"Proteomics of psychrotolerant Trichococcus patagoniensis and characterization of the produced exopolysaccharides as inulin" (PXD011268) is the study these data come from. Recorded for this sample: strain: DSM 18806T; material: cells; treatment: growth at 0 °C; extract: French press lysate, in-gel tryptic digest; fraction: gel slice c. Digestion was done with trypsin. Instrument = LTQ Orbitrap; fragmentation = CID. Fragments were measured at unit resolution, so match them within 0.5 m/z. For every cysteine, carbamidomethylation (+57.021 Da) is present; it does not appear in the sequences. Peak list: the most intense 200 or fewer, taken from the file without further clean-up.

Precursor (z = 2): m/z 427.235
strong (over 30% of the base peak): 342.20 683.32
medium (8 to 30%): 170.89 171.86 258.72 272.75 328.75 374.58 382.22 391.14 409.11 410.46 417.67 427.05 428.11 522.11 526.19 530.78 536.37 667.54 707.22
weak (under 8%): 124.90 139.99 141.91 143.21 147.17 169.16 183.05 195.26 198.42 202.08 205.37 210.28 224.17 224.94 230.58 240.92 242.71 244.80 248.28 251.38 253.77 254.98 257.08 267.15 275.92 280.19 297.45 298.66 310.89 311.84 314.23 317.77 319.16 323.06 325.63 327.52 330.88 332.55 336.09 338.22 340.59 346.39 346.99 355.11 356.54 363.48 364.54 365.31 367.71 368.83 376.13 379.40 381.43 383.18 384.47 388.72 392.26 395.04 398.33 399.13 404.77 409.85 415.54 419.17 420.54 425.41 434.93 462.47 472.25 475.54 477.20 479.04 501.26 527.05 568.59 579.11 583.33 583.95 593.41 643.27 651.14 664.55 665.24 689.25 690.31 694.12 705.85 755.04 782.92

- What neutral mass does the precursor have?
  Result 852.455 Da; calc: (m/z − 1.00728) × 2.

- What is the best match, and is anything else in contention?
  GIFGFGQK, probability 99%

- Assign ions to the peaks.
  170.89 b2 | 342.20 y6(2+) | 479.04 y4 | 522.11 b5 | 536.37 y5 | 579.11 b6 | 683.32 y6 | 689.25 b7-H2O | 707.22 b7

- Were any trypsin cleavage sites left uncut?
  Zero missed sites.